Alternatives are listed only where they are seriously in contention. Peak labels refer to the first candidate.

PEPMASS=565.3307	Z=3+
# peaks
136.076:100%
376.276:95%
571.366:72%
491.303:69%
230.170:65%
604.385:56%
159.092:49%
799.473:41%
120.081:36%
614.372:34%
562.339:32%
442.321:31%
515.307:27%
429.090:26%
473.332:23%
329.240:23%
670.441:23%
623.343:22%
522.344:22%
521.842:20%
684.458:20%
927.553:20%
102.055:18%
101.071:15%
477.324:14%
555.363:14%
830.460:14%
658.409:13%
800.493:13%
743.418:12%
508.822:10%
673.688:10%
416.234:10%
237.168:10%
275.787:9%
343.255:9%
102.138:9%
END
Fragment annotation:
- 101.071: immonium Q
- 102.055: immonium E
- 136.076: immonium Y
- 230.170: whole tag
- 329.240: b1
- 376.276: y1
- 442.321: b2
- 491.303: y2
- 571.366: b3
- 604.385: y3
- 684.458: b4
- 799.473: b5
- 927.553: b6
Putative peptide: (tmt)-VIELDQYLDK(tmt)
Assignment confidence: 0.99
Mods: a TMT 6/10/11-plex tag on the N-terminus and a TMT 6/10/11-plex tag on K10; Calculated monoisotopic mass: 1692.9704 Da; Cleavages seen: 9 of 9; Protein match: Ectonucleotide pyrophosphatase/phosphodiesterase family member 5 (Enpp5, P84039); Order taken from the database: none

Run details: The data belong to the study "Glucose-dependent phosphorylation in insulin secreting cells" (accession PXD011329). organism=Rattus norvegicus. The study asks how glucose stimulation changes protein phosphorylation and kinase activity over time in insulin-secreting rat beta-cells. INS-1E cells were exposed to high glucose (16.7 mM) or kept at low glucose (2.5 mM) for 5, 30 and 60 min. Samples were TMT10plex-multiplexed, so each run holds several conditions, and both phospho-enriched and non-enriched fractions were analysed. Conditions of this sample: strain: INS-1E; material: cell lysate; medium: Krebs-Ringer bicarbonate HEPES buffer; multiplexed conditions: high glucose 16.7 mM and low glucose 2.5 mM at 5, 30 and 60 min. The peptides result from digestion with trypsin. Measured on LTQ Orbitrap Elite.